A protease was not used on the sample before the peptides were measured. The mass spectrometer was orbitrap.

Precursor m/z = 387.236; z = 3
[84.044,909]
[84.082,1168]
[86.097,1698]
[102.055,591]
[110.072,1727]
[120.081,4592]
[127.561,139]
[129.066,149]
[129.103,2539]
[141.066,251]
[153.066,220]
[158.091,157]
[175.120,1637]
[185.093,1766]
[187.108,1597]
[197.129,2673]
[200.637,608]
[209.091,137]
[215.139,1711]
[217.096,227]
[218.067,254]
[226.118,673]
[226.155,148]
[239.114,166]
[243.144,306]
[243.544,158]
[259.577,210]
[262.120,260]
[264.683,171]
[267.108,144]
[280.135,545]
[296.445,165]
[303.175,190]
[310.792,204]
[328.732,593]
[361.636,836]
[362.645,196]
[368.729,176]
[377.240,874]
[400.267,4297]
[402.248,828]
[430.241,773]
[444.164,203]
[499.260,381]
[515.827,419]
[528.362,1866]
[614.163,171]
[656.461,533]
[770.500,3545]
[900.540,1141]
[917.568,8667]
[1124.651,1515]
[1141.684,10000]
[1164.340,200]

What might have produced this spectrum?
ELFNKKPKR, secure, 99%

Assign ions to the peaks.
175.12: y1 | 400.27: y3 | 200.64: y3++ | 528.36: y4 | 264.68: y4++ | 656.46: y5 | 328.73: y5++ | 770.50: y6 | 917.57: y7 | 515.83: y8++ | 158.09: y1-NH3 | 377.24: y6-NH3++ | 900.54: y7-NH3 | 102.06: a1 | 215.14: a2 | 226.16: internal KP | 243.14: internal NK | 262.12: internal FN | 84.04: immonium E-H2O | 84.08: immonium K-NH3 | 86.10: immonium L/I | 120.08: immonium F

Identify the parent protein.
Brefeldin A-inhibited guanine nucleotide-exchange protein 2 (ARFGEF2, Q9Y6D5), residues 652 to 660.

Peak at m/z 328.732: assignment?
m/z 328.732, ion y5++, the last 5 residues (KKPKR), charge 2+.

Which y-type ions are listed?
y1, y3, y4, y5, y6, y7 and y8.